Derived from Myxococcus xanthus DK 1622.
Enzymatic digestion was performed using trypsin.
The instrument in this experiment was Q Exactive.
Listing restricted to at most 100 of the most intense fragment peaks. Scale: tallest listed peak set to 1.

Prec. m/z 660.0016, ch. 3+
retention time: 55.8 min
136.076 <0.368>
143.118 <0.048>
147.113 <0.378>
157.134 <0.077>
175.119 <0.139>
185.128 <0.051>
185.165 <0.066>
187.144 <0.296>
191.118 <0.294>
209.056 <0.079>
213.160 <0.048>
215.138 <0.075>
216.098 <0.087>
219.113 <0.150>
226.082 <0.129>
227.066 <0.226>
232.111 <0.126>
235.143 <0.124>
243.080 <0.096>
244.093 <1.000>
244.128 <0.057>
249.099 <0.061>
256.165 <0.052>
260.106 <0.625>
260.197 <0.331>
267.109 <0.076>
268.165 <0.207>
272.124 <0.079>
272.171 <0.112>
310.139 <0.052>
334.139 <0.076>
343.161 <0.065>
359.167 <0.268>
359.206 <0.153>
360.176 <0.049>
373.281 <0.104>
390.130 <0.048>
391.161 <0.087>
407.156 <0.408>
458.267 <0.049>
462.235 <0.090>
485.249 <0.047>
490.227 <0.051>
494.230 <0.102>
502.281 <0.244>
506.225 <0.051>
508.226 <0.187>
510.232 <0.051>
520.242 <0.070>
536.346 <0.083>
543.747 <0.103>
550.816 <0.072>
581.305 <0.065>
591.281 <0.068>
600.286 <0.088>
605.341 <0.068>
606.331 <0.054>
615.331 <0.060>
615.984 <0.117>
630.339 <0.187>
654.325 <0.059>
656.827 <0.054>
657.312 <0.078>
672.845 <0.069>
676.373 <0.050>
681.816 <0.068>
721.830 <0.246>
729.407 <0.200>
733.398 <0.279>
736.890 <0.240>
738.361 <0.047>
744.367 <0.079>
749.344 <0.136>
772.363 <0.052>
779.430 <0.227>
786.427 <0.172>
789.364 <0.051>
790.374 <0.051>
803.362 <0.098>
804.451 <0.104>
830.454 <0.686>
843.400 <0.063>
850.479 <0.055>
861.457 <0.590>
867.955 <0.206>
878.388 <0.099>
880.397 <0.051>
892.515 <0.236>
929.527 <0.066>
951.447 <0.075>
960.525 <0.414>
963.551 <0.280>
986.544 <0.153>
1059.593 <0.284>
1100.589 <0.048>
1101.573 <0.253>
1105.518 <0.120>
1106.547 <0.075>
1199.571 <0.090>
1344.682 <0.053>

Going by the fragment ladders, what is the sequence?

Precursor at m/z 660.0016 and 3+, hence neutral mass 1976.983 Da.

y-ion ladder, read starting at the C-terminus, from H2O plus a proton (19.018):
y1 147.113: +128.095 = K
y2 260.197: +113.084 = L/I
y3 373.281: +113.084 = L/I
y4 536.346: +163.065 = Y
y6 779.430: +243.084 = perhaps D + Q, or E + N, or G + W (order unknown)
y7 892.515: +113.085 = L/I
y8 963.551: +71.036 = A
y? 1344.682: +381.131 = a gap, not read here
From the last y ion to the intact peptide (MH+): 633.31 = a gap, not read here

b series (read from the N-terminus; start 1.007, a proton):
b2 244.093: +243.086 = perhaps D + Q, or E + N, or G + W (order unknown)
b3 407.156: +163.063 = Y
b4 506.225: +99.069 = V
b6 749.344: +243.119 = perhaps D + K, or G + W, or R + S (order unknown)
b7 878.388: +129.044 = E
b? 1199.571: +321.183 = a gap, not read here

Across the two ladders, b 506.225 to the complement of y 1344.682: 128.09 = K
Across the two ladders, b 749.344 to the complement of y 1344.682: 115.03 = D
Across the two ladders, b 878.388 to the complement of y 963.551: 137.06 = H

Partial sequence: <243.086>YVKDEHAL<243.084>YLLK. I and L are not distinguished.

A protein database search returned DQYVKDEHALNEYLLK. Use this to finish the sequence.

DQ accounts for the 243.086 gap (calc. 243.086).
NE accounts for the 243.084 gap (calc. 243.086).
Its calculated mass is 1976.984 Da, and the precursor gives 1976.983.

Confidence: near certain, 99%
Assigned peaks:
ion	m/z
b2	244.093
b3	407.156
y1	147.113
imm(Y)	136.076
y2	260.197
y3++	187.144
y8	963.551
b12++	721.830
y12++	736.890
y7	892.515
y6	779.430
b2-NH3	227.066
y14++	867.955
b8++	508.226
y13++	786.427
b6	749.344
b2-H2O	226.082
y3	373.281
b9++	543.747
b7	878.388
b13++	803.362
b10	1199.571
b10++	600.286
a2	216.098
y4	536.346
b11++	657.312
int(AL-CO)	157.134
int(EH)	267.109
y9++	550.816
int(LNEY)	520.242
y11++	672.845
b10-H2O++	591.281
int(EH-H2O)	249.099
y10++	615.331
parent-NH3+++	654.325
int(KD)	244.128
y10-H2O++	606.331
y11	1344.682
int(AL)	185.128
int(KDEH)	510.232
b4	506.225
b3-NH3	390.130